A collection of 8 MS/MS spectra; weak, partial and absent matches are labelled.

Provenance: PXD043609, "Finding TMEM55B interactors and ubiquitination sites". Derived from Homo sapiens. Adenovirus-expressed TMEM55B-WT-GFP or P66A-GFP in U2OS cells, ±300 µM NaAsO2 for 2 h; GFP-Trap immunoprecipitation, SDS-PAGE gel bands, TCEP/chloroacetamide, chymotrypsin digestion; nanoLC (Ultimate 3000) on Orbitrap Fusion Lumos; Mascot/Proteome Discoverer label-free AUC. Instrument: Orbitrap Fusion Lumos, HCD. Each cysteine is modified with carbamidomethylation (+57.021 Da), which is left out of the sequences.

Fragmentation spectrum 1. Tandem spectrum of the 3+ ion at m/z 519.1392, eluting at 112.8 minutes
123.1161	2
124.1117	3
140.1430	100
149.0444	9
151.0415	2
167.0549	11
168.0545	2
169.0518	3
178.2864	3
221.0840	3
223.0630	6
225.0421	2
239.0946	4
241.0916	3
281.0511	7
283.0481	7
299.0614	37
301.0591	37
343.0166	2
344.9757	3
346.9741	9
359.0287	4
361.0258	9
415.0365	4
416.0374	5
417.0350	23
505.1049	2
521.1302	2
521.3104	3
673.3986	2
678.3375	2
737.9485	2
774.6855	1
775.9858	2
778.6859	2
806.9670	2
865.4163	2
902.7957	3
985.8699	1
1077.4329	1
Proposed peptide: none found

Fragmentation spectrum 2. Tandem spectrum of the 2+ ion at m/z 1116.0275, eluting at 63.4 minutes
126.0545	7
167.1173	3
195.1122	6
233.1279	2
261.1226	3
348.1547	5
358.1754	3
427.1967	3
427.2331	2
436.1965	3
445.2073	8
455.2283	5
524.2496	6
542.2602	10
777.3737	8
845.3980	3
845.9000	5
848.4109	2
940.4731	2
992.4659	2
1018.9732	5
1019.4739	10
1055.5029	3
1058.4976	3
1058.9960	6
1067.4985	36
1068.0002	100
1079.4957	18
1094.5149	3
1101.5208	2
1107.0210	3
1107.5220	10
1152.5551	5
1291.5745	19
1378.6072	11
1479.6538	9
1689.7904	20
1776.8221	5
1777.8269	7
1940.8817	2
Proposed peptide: M(+15.99)PLSPPAQGDPGEPSPCRPPK
Posterior probability: 0.60
Other candidates: -
Peak annotations:
mz,ion
1689.7904,y16
542.2602,b5
445.2073,b4
524.2496,b5-H2O
845.9000,y16^2+ isotope
427.1967,b4-H2O
845.3980,y16^2+
358.1754,b3
1107.0210,precursor-H2O^2+

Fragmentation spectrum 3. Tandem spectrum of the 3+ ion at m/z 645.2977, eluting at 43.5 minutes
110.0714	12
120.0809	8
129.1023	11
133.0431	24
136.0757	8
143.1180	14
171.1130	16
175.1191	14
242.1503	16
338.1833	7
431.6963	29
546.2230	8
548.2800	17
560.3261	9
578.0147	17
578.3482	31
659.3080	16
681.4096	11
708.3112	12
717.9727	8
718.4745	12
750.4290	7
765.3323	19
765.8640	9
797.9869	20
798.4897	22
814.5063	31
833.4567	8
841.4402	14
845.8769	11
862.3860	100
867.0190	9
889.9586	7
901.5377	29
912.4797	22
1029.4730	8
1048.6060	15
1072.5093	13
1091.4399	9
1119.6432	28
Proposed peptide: LLHVFACACPGCSTGGAR
Posterior probability: 0.90
Other candidates: -
Protein: Programmed cell death protein 2-like (PDCD2L, Q9BRP1) | Protein's organism: Homo sapiens | Order not shown by the fragments: L1-A6, S13-A17
Peak annotations:
mz,ion
862.3860,y9
431.6963,y9^2+
133.0431,imm. C(cam)
912.4797,b8
765.3323,y8
548.2800,y6
841.4402,b7
175.1191,y1
1072.5093,b9
110.0714,imm. H
708.3112,y7
681.4096,b6
120.0809,imm. F

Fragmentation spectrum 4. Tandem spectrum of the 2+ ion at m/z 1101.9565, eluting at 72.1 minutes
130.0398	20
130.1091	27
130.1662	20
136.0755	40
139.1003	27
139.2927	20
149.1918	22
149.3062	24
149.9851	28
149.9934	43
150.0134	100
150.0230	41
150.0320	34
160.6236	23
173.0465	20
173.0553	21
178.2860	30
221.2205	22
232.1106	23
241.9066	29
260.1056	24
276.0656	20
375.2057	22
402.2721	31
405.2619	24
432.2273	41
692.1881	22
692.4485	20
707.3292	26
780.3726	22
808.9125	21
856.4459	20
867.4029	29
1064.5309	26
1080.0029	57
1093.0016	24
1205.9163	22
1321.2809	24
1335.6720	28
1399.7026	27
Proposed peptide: unassigned

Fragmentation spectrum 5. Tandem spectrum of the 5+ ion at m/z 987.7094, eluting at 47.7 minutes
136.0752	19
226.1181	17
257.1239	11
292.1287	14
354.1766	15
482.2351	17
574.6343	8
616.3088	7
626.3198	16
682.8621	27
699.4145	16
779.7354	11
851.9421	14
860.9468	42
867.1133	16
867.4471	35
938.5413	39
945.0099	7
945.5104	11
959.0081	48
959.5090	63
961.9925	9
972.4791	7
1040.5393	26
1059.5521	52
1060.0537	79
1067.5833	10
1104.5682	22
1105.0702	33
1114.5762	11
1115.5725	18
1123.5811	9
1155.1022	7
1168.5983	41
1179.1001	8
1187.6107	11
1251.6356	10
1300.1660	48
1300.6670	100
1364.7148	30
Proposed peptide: no confident match

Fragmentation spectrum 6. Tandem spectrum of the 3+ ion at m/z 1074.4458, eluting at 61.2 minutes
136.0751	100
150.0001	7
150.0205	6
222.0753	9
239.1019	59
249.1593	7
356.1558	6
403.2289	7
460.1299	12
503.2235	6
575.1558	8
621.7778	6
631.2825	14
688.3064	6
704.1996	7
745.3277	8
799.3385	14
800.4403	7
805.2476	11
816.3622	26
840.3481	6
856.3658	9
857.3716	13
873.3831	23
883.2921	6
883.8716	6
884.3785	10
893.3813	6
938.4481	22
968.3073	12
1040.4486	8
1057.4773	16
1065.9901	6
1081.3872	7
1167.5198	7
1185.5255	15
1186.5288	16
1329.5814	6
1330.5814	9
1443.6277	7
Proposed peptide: unassigned

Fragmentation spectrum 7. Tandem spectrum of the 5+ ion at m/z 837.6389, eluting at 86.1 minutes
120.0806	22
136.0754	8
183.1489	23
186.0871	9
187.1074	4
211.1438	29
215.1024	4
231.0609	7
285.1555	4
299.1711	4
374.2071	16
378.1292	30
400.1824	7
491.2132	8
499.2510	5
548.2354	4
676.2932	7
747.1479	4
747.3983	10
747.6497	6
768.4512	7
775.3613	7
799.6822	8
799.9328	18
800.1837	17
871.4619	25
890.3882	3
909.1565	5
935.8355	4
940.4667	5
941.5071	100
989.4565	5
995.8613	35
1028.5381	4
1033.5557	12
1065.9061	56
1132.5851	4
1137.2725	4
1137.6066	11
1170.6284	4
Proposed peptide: DDFLGQVDVPLYPLPTENPRLERPYTFKDFVLHPR
Posterior probability: 0.90
Other candidates: -
Protein: E3 ubiquitin-protein ligase NEDD4 (NEDD4, P46934) | Protein's organism: Homo sapiens | Order not shown by the fragments: P15-D29, F30-R35
Peak annotations:
mz,ion
941.5071,y23^3+
1065.9061,y26^3+
995.8613,y24^3+
378.1292,b3
211.1438,int. PL
871.4619,y21^3+
183.1489,int. PL-CO
120.0806,imm. F
374.2071,int. PLY
1033.5557,y25^3+
1137.6066,y28^3+ isotope
186.0871,int. GQ
136.0754,imm. Y
491.2132,b4
768.4512,y6
676.2932,b6
775.3613,b7
400.1824,int. GQVD
231.0609,b2
909.1565,y22^3+
989.4565,b9
1137.2725,y28^3+
548.2354,b5
187.1074,int. VD-CO
215.1024,int. VD
299.1711,int. LGQ
285.1555,int. GQV
890.3882,b8

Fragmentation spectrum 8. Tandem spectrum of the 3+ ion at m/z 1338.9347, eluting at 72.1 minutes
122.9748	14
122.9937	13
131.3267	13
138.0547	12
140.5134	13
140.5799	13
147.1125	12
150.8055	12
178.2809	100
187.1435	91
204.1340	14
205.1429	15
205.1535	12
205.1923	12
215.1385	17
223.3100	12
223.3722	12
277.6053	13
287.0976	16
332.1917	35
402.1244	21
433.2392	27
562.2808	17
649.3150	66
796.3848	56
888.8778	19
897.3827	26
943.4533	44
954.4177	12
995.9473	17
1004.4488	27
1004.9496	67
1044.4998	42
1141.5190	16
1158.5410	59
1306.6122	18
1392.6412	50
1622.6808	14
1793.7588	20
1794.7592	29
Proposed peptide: unassigned